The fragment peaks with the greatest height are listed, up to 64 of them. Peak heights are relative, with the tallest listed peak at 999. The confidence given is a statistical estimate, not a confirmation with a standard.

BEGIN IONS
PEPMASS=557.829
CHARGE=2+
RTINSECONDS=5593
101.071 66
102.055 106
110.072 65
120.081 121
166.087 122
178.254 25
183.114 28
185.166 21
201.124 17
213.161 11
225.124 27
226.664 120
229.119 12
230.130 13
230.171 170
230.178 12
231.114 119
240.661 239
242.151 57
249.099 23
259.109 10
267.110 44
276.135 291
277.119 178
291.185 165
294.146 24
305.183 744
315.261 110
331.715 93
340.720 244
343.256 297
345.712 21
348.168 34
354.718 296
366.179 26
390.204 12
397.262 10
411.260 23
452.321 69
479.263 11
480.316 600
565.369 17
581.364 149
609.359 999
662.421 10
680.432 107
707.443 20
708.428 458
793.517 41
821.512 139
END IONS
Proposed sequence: (+229.16)-IHEVLQF
How sure: high
Modifications: a TMT 6/10/11-plex tag on the N-terminus; Elemental formula: C50[13C]4H84N11[15N]O13; Taxon: Desulfitobacterium hafniense; Residues whose order the peaks leave open: none
Matched peaks:
* 101.071 = imm. Q
* 102.055 = imm. E
* 110.072 = imm. H
* 120.081 = imm. F
* 166.087 = y_1
* 185.166 = internal-VL-28
* 201.124 = internal-EV-28
* 213.161 = internal-VL
* 229.119 = internal-EV
* 230.171 = tag ion
* 242.151 = internal-LQ
* 249.099 = internal-HE-18
* 267.110 = internal-HE
* 276.135 = y_2-18
* 277.119 = y_2-17
* 294.146 = y_2
* 315.261 = a_1
* 343.256 = b_1
* 345.712 = b_4-18(2+)
* 348.168 = internal-HEV-18
* 354.718 = b_4(2+)
* 366.179 = internal-HEV
* 390.204 = y_3-17
* 411.260 = b_5(2+)
* 452.321 = a_2
* 479.263 = internal-HEVL
* 480.316 = b_2
* 581.364 = a_3
* 609.359 = b_3
* 680.432 = a_4
* 708.428 = b_4
* 793.517 = a_5
* 821.512 = b_5

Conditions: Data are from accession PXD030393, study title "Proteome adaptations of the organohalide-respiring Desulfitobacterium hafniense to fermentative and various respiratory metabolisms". Organism: Desulfitobacterium hafniense DCB-2. Sample details: strain: DCB-2; material: cells; extract: OFF-Gel peptide fraction; fraction: 04. Peptides were generated by digestion with trypsin. MS2 spectra: HCD, acquired on Orbitrap Fusion Lumos.